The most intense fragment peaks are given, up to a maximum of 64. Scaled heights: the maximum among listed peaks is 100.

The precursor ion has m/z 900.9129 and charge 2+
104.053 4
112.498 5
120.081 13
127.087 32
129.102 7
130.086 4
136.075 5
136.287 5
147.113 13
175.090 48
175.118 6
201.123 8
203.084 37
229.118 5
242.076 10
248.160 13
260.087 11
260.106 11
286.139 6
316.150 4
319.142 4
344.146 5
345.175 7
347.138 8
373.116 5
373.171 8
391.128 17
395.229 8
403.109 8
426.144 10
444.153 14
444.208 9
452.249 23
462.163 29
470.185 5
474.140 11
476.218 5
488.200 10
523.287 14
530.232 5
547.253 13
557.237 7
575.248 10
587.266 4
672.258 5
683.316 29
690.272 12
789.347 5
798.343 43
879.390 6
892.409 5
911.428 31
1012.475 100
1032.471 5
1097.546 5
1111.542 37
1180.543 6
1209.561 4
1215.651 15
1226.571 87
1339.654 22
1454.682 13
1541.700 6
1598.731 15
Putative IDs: {"AMGSDIDVTIDC[Carbamidomethyl]AGFTK": "99%"}
Modifications: carbamidomethylation on C12
Bond coverage: 15 of 16
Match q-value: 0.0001
Source protein: Enoyl reductase (ER) domain-containing protein (AXG93_2528s2020, A0A176WPT1)
Residues the ladder does not order: A1-M2
Marked peaks:
| m/z | ion |
|---|---|
| 104.053 | Imm-M |
| 120.081 | Imm-F |
| 129.102 | y1-H2O |
| 130.086 | y1-NH3 |
| 147.113 | y1 |
| 175.090 | a2 |
| 201.123 | int(VT) |
| 203.084 | b2 |
| 229.118 | int(DI) |
| 242.076 | int(GSD-H2O) |
| 248.160 | y2 |
| 260.087 | int(GSD) |
| 260.106 | b3 |
| 316.150 | int(SDI) |
| 319.142 | a4 |
| 344.146 | int(DID) |
| 347.138 | b4 |
| 373.171 | int(GSDI) |
| 391.128 | int(MGSD) |
| 395.229 | y3 |
| 444.153 | b5-H2O |
| 452.249 | y4 |
| 462.163 | b5 |
| 523.287 | y5 |
| 547.253 | a6 |
| 557.237 | b6-H2O |
| 575.248 | b6 |
| 672.258 | b7-H2O |
| 683.316 | y6 |
| 690.272 | b7 |
| 789.347 | b8 |
| 798.343 | y7 |
| 911.428 | y8 |
| 1012.475 | y9 |
| 1111.542 | y10 |
| 1226.571 | y11 |
| 1339.654 | y12 |
| 1454.682 | y13 |
| 1541.700 | y14 |
| 1598.731 | y15 |

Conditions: The sample under study is from Marchantia polymorpha. Experimental condition: run type: fraction series; material: thallus with rhizoids; pooled conditions: Tak-1, Tak-2, Mpfer-1, Mpmri-1; extract: strong cation exchange fractionation; fraction: SCX fraction 5. The proteins underwent trypsin digestion. Instrument: Q Exactive Plus; fragmentation: HCD.